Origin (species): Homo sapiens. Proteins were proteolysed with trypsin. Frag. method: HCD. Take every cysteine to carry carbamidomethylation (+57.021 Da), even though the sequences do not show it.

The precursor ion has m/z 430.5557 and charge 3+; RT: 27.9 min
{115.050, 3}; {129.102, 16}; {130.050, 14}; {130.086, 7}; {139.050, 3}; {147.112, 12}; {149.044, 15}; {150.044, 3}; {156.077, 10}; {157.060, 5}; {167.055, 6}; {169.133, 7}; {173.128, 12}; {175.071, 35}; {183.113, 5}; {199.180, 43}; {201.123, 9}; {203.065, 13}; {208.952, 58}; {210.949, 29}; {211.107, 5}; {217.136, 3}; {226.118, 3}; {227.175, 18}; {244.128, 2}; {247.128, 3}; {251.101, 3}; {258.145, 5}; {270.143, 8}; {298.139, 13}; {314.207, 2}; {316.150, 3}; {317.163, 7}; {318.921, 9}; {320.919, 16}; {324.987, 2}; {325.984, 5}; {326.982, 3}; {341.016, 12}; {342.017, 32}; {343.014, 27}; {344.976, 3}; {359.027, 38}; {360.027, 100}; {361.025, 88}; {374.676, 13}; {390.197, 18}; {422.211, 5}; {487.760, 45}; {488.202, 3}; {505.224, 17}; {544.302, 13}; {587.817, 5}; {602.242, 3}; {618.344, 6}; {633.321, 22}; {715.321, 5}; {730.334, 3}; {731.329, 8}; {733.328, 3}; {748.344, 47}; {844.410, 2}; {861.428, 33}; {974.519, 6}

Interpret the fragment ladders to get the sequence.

Converting the precursor at m/z 430.5557 (3+) to neutral mass gives 1288.645 Da.

Starting from water plus a proton (19.018), the y series reads from the C-terminus:
y1 147.112: +128.094 = K
y3 390.197: +243.085 = tentatively D + Q, or E + N, or G + W, order unknown
y4 505.224: +115.027 = D
y5 633.321: +128.097 = K
y6 748.344: +115.023 = D
y7 861.428: +113.084 = L/I
y8 974.519: +113.091 = L/I
From the end of the y ladder to the whole peptide (MH+): 315.13 = tentatively E + W, order unknown

b series from the N-terminal end, starting value H+ (1.007):
b2 203.065: +202.058 = tentatively A + M, or D + S, order unknown
b3 316.150: +113.085 = L/I

The steps fix [gap 202.058]LLLDKD[gap 243.085]K, where a mass stands for residues that they leave open. L is written for L/I.

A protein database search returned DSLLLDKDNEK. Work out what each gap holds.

- DS: calculated 202.059, observed 202.058
- NE: calculated 243.086, observed 243.085
Whole peptide: calculated 1288.651 Da, measured 1288.645.

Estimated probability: 99%
Interpreted peaks: y1-H2O 129.102 | y1-NH3 130.086 | y1 147.112 | a2 175.071 | b2 203.065 | y2-H2O 258.145 | b3-H2O 298.139 | internal SLL 314.207 | b3 316.150 | y5²⁺ 317.163 | y6²⁺ 374.676 | y3 390.197 | y7-H2O²⁺ 422.211 | y8²⁺ 487.760 | y4-NH3 488.202 | y4 505.224 | y9²⁺ 544.302 | y10²⁺ 587.817 | y5 633.321 | y6-H2O 730.334 | y6 748.344 | y7-NH3 844.410 | y7 861.428 | y8 974.519